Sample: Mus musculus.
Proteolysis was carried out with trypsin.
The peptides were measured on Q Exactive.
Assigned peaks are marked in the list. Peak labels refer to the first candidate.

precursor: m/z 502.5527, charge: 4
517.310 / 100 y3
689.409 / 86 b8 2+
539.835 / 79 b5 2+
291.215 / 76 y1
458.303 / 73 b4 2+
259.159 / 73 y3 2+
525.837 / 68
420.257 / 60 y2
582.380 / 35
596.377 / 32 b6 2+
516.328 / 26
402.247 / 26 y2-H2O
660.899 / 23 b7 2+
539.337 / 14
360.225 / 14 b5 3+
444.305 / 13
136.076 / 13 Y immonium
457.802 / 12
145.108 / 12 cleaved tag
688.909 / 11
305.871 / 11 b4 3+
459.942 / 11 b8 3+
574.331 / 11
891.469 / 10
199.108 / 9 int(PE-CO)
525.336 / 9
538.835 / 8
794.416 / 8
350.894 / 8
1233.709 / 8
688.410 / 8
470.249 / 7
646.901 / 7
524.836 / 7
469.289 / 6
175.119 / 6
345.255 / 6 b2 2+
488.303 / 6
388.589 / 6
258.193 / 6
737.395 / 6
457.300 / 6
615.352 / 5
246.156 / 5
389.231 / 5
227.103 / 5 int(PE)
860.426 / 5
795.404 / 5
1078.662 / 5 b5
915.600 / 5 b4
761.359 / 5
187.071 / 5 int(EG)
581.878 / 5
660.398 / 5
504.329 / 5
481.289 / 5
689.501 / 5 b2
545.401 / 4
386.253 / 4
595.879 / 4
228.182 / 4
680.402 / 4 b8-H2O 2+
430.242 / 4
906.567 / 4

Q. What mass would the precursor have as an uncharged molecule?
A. 2006.182 Da, where the mass equals 4 times (m/z − 1.00728).

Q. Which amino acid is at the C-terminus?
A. K, lysine.

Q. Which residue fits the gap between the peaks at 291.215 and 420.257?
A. Observed difference: 129.042. Matching residue: glutamate (E). Residue mass: 129.043.

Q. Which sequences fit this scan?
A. [iTRAQ4plex]-K[iTRAQ4plex]K[iTRAQ4plex]PEYLEGLPEK[iTRAQ4plex] - confident

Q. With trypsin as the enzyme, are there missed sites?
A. 1 (after K1).

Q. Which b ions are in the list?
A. b2, b4, b5, b6, b7 and b8.